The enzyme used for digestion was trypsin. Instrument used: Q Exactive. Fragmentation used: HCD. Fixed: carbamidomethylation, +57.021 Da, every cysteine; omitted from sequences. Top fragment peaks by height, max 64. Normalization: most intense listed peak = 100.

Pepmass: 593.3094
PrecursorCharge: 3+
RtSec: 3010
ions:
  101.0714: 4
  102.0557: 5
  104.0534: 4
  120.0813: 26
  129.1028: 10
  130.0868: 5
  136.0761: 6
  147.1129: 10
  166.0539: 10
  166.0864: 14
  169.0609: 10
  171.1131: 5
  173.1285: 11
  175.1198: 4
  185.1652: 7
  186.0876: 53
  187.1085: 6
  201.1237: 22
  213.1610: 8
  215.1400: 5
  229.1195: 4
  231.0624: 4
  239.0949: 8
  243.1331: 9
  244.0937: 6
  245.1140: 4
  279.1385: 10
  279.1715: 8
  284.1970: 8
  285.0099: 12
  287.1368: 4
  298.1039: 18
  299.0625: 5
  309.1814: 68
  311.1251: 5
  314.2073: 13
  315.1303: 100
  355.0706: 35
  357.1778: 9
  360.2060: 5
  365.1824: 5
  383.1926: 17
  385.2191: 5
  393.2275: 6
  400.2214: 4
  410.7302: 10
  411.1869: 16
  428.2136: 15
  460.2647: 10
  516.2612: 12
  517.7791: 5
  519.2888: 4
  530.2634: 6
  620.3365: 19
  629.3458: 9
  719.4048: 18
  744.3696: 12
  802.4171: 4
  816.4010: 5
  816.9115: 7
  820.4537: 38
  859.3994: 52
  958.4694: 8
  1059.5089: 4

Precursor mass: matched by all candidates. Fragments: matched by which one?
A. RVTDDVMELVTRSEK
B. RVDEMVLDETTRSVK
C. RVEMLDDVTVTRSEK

Answer: C (RVEMLDDVTVTRSEK). Tally of matched b and y ions: 8 for A, 5 for B and 18 for C.

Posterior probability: 0.99
Peak labels: {"y(1)": 147.1129, "y(4)": 519.2888, "y(5)": 620.3365, "y(6)": 719.4048, "y(6)++": 360.2060, "y(7)": 820.4537, "y(7)++": 410.7302, "y(8)++": 460.2647, "y(9)++": 517.7791, "b(3)": 385.2191, "b(4)": 516.2612, "b(5)": 629.3458, "b(6)": 744.3696, "b(7)": 859.3994, "b(8)": 958.4694, "b(9)": 1059.5089, "b(9)++": 530.2634, "b(14)++": 816.4010, "y(1)-H2O": 129.1028, "y(1)-NH3": 130.0868, "immonium E": 102.0557, "immonium M": 104.0534}